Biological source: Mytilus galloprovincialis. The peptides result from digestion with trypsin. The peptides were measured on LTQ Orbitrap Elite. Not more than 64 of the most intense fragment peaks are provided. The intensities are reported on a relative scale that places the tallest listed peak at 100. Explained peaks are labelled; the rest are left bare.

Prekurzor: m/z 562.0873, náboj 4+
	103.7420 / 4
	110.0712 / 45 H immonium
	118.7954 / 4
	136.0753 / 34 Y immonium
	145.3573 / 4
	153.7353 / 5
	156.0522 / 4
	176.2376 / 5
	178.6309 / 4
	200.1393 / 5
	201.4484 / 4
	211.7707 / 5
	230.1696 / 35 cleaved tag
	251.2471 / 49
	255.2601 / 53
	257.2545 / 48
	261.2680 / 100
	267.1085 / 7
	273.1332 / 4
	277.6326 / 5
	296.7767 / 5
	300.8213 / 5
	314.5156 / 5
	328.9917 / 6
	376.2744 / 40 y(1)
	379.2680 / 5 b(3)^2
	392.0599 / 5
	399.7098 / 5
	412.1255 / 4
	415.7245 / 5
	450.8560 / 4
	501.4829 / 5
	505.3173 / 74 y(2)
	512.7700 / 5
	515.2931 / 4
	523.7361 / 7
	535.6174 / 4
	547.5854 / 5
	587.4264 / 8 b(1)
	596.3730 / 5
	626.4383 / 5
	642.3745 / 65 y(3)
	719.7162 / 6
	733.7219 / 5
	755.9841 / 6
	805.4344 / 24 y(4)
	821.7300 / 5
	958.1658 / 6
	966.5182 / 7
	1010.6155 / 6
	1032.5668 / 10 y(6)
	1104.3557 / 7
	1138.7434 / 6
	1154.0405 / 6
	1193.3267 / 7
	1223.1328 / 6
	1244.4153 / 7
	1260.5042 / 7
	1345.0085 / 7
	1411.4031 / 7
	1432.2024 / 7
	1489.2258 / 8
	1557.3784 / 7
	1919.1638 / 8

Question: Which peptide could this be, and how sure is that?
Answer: (tmt)-K(tmt)LGQNLTNIYHEK(tmt), confident, 99%

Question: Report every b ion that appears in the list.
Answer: b1 and b3.

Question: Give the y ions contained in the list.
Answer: y1, y2, y3, y4 and y6.